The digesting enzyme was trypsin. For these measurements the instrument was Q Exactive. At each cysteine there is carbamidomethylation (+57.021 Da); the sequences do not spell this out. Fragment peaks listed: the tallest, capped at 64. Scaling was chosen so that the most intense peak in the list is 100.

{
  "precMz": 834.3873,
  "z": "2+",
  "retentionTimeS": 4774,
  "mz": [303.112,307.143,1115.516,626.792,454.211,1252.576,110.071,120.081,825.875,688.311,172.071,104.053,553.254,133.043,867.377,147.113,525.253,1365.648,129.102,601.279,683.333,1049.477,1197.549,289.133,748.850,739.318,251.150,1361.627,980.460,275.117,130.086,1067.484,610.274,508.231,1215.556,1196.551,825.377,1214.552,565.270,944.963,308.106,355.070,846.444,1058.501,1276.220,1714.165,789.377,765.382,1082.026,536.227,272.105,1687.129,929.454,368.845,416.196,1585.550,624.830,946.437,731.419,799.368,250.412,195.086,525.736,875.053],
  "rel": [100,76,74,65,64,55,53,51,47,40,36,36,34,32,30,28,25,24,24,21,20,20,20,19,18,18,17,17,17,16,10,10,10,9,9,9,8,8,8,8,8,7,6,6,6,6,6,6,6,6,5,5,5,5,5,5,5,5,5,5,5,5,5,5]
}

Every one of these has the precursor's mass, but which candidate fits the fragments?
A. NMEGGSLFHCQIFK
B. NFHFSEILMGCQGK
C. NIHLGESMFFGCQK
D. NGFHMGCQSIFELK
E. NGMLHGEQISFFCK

NGMLHGEQISFFCK (E). Counting the matched b and y ions gives 1 for A, 1 for B, 1 for C, 3 for D and 24 for E.

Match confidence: high, 99%
Fragment annotation:
y1 +K	147.113
y2 +C	307.143
y3 +F	454.211
y4 +F	601.279
y5 +S	688.311
y7 +QI	929.454
y8 +E	1058.501
y9 +G	1115.516
y10 +H	1252.576
y10++	626.792
y11 +L	1365.648
y11++	683.333
y12++ +M	748.850
b2 +NG	172.071
b3 +M	303.112
b4 +L	416.196
b5 +H	553.254
b6 +G	610.274
b7 +E	739.318
b8 +Q	867.377
b9 +I	980.460
b10 +S	1067.484
b11 +F	1214.552
b12 +F	1361.627
y1-H2O	129.102
y1-NH3	130.086
y2-H2O	289.133
b5-NH3	536.227
b10-H2O	1049.477
b10-NH3++	525.736
b11-H2O	1196.551
a3	275.117
precursor-H2O++	825.377
precursor-NH3++	825.875
HG internal	195.086
LH internal	251.150
FC internal	308.106
imm. M	104.053
imm. H	110.071
imm. F	120.081
imm. C(cam)	133.043
b11 13C	1215.556